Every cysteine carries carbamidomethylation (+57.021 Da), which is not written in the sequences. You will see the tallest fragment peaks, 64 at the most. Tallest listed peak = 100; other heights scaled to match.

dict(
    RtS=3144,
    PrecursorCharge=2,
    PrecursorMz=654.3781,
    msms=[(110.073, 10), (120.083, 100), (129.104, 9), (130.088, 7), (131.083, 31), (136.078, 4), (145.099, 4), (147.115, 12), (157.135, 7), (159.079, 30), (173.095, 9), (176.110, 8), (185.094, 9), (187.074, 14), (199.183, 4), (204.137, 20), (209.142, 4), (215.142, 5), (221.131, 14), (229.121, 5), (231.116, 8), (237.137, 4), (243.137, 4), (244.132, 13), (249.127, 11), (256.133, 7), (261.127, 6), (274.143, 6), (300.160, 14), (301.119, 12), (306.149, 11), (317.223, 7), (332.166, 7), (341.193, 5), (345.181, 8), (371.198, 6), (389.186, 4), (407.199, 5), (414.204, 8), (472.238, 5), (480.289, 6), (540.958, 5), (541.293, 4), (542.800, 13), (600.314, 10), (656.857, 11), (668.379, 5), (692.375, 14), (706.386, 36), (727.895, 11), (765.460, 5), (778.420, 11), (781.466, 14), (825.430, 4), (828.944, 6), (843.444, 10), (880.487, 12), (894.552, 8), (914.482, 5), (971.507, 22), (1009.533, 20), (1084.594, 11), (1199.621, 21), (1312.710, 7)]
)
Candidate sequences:
  DANLILVLDHGK: 0.99
PTMs: none; Chemical formula: C58H98N16O18; Theoretical neutral mass: 1306.7245 Da; Mass error: +13.1 ppm; Share of listed intensity explained: 20%; Cleavages seen: 7 of 11; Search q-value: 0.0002; From protein: ABC transporter ATP-binding protein (RAK27_05745, A0AAW9K797); Species: Carnobacterium maltaromaticum; Precursor neutral mass: 1306.742 Da
Annotated peaks:
- immonium H, 110.073
- y1-H2O, 129.104
- y1-NH3, 130.088
- y1, 147.115
- a2, 159.079
- b2, 187.074
- y2, 204.137
- b3, 301.119
- b4, 414.204
- y6, 668.379
- y7, 781.466
- y8, 894.552
Apparently also in the isolation window: SAFTTAAIDLGAHPEYLGK (3+), giving b3 306.149, y3 317.223, b4 407.199, y4 480.289, y6 706.386, y7 843.444, y8 914.482, y9 971.507, y10 1084.594, y11 1199.621, y12 1312.710

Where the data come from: The protease used was trypsin. Spectra were recorded on Q Exactive HF-X using HCD fragmentation.